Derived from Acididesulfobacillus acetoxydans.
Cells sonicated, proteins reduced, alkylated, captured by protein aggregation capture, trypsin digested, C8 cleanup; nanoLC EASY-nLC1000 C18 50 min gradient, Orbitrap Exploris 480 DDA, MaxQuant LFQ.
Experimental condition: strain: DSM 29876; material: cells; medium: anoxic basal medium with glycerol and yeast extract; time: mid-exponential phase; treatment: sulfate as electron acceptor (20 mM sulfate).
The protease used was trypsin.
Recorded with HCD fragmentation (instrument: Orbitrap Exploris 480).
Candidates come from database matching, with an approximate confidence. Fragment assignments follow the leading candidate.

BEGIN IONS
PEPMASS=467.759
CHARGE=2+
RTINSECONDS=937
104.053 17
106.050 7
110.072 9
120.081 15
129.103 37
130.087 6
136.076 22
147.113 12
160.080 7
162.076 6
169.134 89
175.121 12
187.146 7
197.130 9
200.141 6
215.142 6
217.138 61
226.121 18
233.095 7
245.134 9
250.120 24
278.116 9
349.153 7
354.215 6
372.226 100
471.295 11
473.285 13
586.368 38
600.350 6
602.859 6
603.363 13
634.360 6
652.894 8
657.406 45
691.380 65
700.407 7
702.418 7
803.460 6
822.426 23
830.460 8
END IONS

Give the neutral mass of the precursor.
The value is 933.503 Da, the product of (m/z − 1.00728) and 2.

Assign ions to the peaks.
657.41 (y6), 586.37 (y5), 250.12 (a2), 136.08 (immonium Y), 473.29 (y4), 175.12 (y1), 278.12 (b2), 349.15 (b3)

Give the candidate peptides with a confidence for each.
NYALAQVR (confidence 0.95)

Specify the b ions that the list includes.
b2 and b3.

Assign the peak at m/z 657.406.
m/z 657.406 corresponds to y6, i.e. the last 6 residues (ALAQVR), charge 1+.

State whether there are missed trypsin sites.
Zero missed sites.

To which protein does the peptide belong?
Glycosyl transferase 2 (DEACI_0543, A0A8S0WWJ2), residues 115 to 122.